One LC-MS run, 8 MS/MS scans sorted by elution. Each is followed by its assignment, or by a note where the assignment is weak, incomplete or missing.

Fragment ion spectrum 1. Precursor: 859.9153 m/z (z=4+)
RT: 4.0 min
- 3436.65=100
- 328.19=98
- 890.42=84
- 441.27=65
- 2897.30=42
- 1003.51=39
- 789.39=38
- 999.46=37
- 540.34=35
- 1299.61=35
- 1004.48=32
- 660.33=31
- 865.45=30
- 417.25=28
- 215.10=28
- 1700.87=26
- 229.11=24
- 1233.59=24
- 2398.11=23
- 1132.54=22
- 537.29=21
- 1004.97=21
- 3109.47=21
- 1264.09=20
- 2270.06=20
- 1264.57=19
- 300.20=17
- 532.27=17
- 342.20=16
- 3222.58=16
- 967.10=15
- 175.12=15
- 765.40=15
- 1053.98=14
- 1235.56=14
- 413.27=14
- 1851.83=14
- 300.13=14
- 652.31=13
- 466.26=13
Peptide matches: {"VDILVNNAAEQYVRPC[Glutathione]ITEITEQDLER": 0.85, "something unlisted": 0.15}
Modified residues: glutathionylation on C16 | Chemical formula: C144H234N40O53S2 | Bond coverage: 19 of 26 | Stretches of unproven order: V1-D2, N6-A8, V13-R14, P15-I17, L25-E26
Peak identities: precursor = 3436.65; b(3) = 328.19; y(7) = 890.42; b(4) = 441.27; y(22) = 2897.30; y(8) = 1003.51; y(6) = 789.39; y(23)+++ = 999.46; b(5) = 540.34; y(19)++ = 1299.61; y(5) = 660.33; y(3) = 417.25; b(2) = 215.10; y(10) = 1233.59; y(17) = 2398.11; y(9) = 1132.54; y(24) = 3109.47; y(18)++ = 1264.09; y(16) = 2270.06; a(3) = 300.20; y(4) = 532.27; int DIL = 342.20; y(25) = 3222.58; y(1) = 175.12; y(15)++ = 1053.98; y(13) = 1851.83; int NNA = 300.13

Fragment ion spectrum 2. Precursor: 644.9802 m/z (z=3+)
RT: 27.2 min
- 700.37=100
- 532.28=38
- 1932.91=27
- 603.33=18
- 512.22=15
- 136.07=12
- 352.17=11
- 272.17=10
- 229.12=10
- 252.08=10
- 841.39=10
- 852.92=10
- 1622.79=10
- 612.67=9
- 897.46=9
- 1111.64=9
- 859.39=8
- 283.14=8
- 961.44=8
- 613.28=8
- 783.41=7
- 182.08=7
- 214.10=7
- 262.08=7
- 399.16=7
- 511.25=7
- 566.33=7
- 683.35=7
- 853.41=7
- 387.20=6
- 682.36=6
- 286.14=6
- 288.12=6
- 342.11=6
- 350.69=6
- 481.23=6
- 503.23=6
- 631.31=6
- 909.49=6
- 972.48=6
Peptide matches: {"LDPGQSW[Trp->Kynurenin]ALNM[Oxidation]PAGTAGAR": 0.40, "something unlisted": 0.60}
Peak identities: y(8) = 700.37; y(6) = 532.28; precursor = 1932.91; y(7) = 603.33; b(2) = 229.12; b(8)-H2O = 841.39; y(17)++ = 852.92; y(10)-CH4SO = 897.46; b(8) = 859.39; int PGQ = 283.14; y(10) = 961.44; y(9)-CH4SO = 783.41; b(5) = 511.25; y(8)-NH3 = 683.35; y(8)-H2O = 682.36; y(8)++ = 350.69; y(10)++ = 481.23; b(9) = 972.48

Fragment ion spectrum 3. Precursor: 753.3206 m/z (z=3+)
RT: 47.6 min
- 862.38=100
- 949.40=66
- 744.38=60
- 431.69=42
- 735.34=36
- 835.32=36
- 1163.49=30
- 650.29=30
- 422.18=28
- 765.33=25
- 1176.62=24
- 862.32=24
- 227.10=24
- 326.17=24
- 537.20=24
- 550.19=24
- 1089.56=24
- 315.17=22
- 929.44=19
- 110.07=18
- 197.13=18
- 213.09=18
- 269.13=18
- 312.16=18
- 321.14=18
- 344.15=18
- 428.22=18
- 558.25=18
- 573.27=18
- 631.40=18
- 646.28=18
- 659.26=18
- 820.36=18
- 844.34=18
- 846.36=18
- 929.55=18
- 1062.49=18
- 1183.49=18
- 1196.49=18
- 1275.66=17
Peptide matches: {"C[Glutathione]NVNVPYTISPDIDC[Carbamidomethyl]SR": 0.85, "something unlisted": 0.15}
Modified residues: glutathionylation on C1 and carbamidomethylation on C15 | Chemical formula: C91H144N26O35S3 | Bond coverage: 8 of 16 | Stretches of unproven order: C1-V5, P6-T8, C15-R17
Peak identities: y(7) = 862.38; y(8) = 949.40; y(7)++ = 431.69; b(5) = 835.32; y(5) = 650.29; y(3) = 422.18; y(6) = 765.33; int PDI = 326.17; y(4) = 537.20; y(10)-H2O++ = 573.27; y(9) = 1062.49; b(8) = 1196.49

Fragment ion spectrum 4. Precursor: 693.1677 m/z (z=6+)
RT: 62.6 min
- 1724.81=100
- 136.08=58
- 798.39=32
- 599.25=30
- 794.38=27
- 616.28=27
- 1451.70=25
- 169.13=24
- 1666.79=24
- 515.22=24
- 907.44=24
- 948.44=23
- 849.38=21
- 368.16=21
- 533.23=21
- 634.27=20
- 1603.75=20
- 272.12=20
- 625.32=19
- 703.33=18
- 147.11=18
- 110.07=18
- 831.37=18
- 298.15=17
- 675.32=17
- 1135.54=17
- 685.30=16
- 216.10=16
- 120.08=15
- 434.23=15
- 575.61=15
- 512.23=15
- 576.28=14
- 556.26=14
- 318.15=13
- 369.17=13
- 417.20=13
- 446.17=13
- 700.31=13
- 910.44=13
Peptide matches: {"EAANFTSQVIIM[Oxidation]NHPGQIGNGYAPVLDC[Glutathione]HTSHIAVK": 0.20, "EAANFTSQVIIMNHP[Oxidation]GQIGNGYAPVLDC[Glutathione]HTSHIAVK": 0.10, "something unlisted": 0.70}
Peak identities (top candidate): y(13) = 1724.81; imm Y = 136.08; b(6)-H2O = 616.28; b(5)-H2O = 515.22; b(9) = 948.44; b(8) = 849.38; b(4)-H2O = 368.16; b(5) = 533.23; y(27)++ = 1603.75; b(3) = 272.12; y(1) = 147.11; imm H = 110.07; b(8)-H2O = 831.37; int SQ = 216.10; imm F = 120.08; y(13)+++ = 575.61; int IM[Oxidation]NH = 512.23

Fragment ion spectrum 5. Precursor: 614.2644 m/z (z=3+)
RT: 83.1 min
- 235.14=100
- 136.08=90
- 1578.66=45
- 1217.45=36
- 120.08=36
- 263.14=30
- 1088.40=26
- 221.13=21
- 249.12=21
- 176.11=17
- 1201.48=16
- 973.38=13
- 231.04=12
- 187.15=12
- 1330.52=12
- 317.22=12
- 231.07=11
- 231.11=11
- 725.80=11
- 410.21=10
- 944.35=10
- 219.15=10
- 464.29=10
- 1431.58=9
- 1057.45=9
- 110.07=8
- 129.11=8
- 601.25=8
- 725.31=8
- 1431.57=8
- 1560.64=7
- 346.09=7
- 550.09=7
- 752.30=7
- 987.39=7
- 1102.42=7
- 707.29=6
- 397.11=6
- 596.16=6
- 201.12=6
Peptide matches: {"YVFTIDDDC[Glutathione]FVAK": 0.90}
Modified residues: glutathionylation on C9 | Chemical formula: C81H117N17O28S2 | Bond coverage: 8 of 12 | Stretches of unproven order: Y1-V2, D8-C9, V11-K13
Peak identities: a(2) = 235.14; imm Y = 136.08; y(11) = 1578.66; y(8) = 1217.45; imm F = 120.08; b(2) = 263.14; int FT-CO = 221.13; int FT = 249.12; y(9) = 1330.52; y(3) = 317.22; b(3) = 410.21; y(4) = 464.29; y(10) = 1431.58; y(11)-H2O = 1560.64; y(6) = 987.39; y(7) = 1102.42; y(10)-H2O++ = 707.29; y(2)-NH3 = 201.12

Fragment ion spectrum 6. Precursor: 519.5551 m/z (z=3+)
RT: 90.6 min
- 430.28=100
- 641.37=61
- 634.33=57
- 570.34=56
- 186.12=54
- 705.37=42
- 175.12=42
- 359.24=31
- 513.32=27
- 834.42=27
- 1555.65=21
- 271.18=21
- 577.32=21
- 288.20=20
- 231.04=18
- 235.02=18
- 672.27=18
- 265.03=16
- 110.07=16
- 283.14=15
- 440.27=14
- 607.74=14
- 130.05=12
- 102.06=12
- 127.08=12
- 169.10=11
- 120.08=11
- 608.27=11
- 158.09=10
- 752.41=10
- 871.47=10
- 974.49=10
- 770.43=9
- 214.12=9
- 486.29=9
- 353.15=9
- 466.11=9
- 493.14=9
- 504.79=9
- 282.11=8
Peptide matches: {"NVC[Glutathione]TEAGM[Oxidation]AAIR": 0.90}
Modified residues: glutathionylation on C3 and oxidation on M8 | Chemical formula: C59H101N19O24S3 | Bond coverage: 9 of 11 | Stretches of unproven order: N1-V2, C3-T4
Peak identities: y(4) = 430.28; y(7)-CH4SO = 641.37; y(6) = 634.33; y(6)-CH4SO = 570.34; a(2) = 186.12; y(7) = 705.37; y(1) = 175.12; y(3) = 359.24; y(5)-CH4SO = 513.32; y(8) = 834.42; y(2)-NH3 = 271.18; y(5) = 577.32; y(2) = 288.20; y(10)++ = 672.27; y(1)-NH3 = 158.09; y(9)-CH4SO = 871.47; b(2) = 214.12

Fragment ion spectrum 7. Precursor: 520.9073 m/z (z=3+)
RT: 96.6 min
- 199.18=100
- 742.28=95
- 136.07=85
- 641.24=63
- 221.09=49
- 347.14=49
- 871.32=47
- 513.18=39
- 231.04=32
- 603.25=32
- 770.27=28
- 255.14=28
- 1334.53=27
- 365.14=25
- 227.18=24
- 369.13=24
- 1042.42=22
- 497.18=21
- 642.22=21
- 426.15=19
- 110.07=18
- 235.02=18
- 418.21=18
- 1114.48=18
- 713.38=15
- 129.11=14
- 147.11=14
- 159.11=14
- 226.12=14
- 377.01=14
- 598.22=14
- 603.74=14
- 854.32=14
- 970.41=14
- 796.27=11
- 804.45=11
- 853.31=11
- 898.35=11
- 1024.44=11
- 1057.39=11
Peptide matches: {"IIYGGSVTGASC[Glutathione]K": 0.90}
Modified residues: glutathionylation on C12 | Chemical formula: C64H105N17O24S2 | Bond coverage: 6 of 12 | Stretches of unproven order: Y3-S6, G9-A10, S11-C12
Peak identities: a(2) = 199.18; imm Y = 136.07; y(6) = 871.32; y(5) = 770.27; y(11) = 1334.53; int YGGS = 365.14; b(2) = 227.18; y(3) = 642.22; y(1) = 147.11; y(7) = 970.41; y(6)-H2O = 853.31

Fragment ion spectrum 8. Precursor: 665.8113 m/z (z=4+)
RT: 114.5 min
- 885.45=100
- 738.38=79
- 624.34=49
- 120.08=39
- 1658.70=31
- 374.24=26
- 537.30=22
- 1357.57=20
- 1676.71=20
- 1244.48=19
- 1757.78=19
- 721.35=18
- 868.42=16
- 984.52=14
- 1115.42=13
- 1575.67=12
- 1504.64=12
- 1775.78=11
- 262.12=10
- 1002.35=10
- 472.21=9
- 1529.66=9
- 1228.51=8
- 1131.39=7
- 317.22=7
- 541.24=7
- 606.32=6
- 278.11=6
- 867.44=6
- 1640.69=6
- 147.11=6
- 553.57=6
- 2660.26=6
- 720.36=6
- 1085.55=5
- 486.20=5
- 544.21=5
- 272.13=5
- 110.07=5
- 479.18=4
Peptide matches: {"RDEAC[Glutathione]HNLLFATVFNSYGGLK": 0.85, "something unlisted": 0.15}
Modified residues: glutathionylation on C5 | Chemical formula: C115H174N32O37S2 | Bond coverage: 15 of 20 | Stretches of unproven order: R1-D2, E3-A4, C5-N7, G19-L20
Peak identities: y(8) = 885.45; y(7) = 738.38; y(6) = 624.34; imm F = 120.08; b(12)-H2O = 1658.70; y(4) = 374.24; y(5) = 537.30; b(9) = 1357.57; b(12) = 1676.71; b(8) = 1244.48; b(13)-H2O = 1757.78; y(7)-NH3 = 721.35; y(8)-NH3 = 868.42; y(9) = 984.52; b(11) = 1575.67; b(10) = 1504.64; b(13) = 1775.78; int FN = 262.12; b(4) = 472.21; b(7) = 1131.39; y(3) = 317.22; y(6)-H2O = 606.32; int YGG = 278.11; y(8)-H2O = 867.44; y(1) = 147.11; y(7)-H2O = 720.36; b(2) = 272.13; imm H = 110.07

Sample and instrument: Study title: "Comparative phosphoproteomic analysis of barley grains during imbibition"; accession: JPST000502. Experimental condition: organism: Hordeum vulgare; strain: Golden Promise; material: embryo; extract: phosphopeptide enrichment (HAMMOC, titania). Digestion enzyme: trypsin. Measurements were performed with TripleTOF 5600 as the instrument.